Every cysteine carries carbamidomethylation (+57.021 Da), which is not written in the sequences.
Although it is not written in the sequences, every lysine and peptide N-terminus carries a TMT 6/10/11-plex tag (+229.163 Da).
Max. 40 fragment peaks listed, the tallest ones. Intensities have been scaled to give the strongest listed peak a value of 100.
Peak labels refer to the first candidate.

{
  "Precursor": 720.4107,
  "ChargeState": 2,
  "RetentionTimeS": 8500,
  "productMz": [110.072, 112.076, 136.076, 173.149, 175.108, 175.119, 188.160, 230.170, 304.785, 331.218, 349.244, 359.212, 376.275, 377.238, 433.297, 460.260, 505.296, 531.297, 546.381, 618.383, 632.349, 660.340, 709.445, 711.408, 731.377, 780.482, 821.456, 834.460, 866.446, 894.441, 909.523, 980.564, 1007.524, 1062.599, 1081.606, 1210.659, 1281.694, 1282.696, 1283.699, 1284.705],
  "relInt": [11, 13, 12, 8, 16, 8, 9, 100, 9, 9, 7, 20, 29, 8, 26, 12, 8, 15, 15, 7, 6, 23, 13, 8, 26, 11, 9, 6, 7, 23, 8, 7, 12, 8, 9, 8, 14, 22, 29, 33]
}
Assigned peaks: 230.170 is tag ion, 376.275 is y1, 731.377 is b5, 433.297 is y2, 660.340 is b4, 894.441 is b6, 359.212 is b1, 546.381 is y3, 531.297 is b3, 709.445 is y4, 136.076 is Y immonium, 460.260 is b2, 1007.524 is b7, 780.482 is y5, 331.218 is a1, 1081.606 is y8, 711.408 is p-H2O++, 909.523 is y6, 980.564 is y7, 866.446 is a6, 632.349 is a4
Best hit: ETAEAYIGK
Confidence: almost certain
Molecular formula: C59[13C]8H108N12[15N]2O20 | Theoretical neutral mass: 1438.8073 Da | Matched intensity: 63% | Protein: Cytoplasmic heat shock 70 kDa protein (Q2N1C0) | Location: 66-74

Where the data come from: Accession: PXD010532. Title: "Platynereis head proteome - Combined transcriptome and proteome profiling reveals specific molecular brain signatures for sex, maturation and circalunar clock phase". The specimen is from Platynereis dumerilii. The sample: material: head; time: immature; mixed in run: new moon and free-running full moon, immature heads. Enzyme: trypsin. Instrument: Q Exactive; fragmentation: HCD.